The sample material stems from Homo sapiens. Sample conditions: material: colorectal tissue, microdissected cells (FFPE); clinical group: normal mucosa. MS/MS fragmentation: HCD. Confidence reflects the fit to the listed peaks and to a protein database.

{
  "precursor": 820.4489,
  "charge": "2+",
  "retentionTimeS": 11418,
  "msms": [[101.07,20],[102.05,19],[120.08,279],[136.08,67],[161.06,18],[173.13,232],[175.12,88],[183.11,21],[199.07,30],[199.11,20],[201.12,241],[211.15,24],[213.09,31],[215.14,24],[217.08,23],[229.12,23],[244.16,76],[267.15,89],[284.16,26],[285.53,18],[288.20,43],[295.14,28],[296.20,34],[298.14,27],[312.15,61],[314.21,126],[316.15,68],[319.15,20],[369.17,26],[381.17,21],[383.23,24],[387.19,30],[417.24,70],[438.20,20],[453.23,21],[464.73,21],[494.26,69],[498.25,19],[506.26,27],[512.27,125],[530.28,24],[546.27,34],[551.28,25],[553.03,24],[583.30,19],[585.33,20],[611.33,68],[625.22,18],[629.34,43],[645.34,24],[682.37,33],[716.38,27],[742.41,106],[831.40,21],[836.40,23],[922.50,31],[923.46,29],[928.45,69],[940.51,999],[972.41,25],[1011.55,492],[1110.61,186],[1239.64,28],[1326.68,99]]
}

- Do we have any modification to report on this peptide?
  No, none to report.

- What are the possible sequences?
  SILSEVAPTPLDELR (prob. 99%)

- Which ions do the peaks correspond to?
    102.05 imm. E
  173.13 a2
  175.12 y1
  183.11 b2-H2O
  199.07 internal SE-H2O
  199.11 internal PT
  201.12 b2
  211.15 internal PL
  217.08 internal SE
  229.12 internal EV
  288.20 y2
  296.20 b3-H2O
  298.14 internal SEV-H2O
  314.21 b3
  316.15 internal SEV
  383.23 b4-H2O
  387.19 internal SEVA
  417.24 y3
  512.27 b5-H2O
  530.28 b5
  611.33 b6-H2O
  629.34 b6
  682.37 b7-H2O
  742.41 y6
  922.50 y8-H2O
  940.51 y8
  1011.55 y9
  1110.61 y10
  1239.64 y11
  1326.68 y12

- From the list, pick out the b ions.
  b2, b3, b5 and b6.